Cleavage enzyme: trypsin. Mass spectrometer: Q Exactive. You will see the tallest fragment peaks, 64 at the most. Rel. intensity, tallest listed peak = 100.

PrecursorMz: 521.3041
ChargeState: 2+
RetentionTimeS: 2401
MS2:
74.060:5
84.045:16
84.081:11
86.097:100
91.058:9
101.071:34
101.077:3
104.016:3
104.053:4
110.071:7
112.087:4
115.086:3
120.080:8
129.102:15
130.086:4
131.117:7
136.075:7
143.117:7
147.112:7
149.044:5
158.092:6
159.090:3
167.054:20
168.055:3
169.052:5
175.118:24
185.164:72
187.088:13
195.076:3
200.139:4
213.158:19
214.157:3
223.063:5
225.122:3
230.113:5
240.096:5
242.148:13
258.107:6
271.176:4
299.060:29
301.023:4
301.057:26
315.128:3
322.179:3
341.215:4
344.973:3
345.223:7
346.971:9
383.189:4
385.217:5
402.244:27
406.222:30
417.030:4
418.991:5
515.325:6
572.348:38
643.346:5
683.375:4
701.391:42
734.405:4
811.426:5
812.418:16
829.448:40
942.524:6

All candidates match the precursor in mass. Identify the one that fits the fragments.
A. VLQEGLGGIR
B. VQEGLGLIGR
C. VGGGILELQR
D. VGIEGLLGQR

Selected: A, VLQEGLGGIR. The number of matched b and y ions is 10 for A, 4 for B, 2 for C and 2 for D.

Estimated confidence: firm
Peak assignments: y_1 at 175.118, y_3 at 345.223, y_4 at 402.244, y_5 at 515.325, y_6 at 572.348, y_7 at 701.391, y_8 at 829.448, y_9 at 942.524, b_2 at 213.158, b_3 at 341.215, y_1-NH3 at 158.092, y_2-NH3 at 271.176, y_4-NH3 at 385.217, y_7-H2O at 683.375, y_8-NH3 at 812.418, y_8-H2O++ at 406.222, a_2 at 185.164, int QE-CO at 230.113, int QE-H2O at 240.096, int LQ at 242.148, int QE at 258.107, int QEG at 315.128, E-H2O immonium at 84.045, L/I immonium at 86.097, Q immonium at 101.071, R-NH3 immonium at 112.087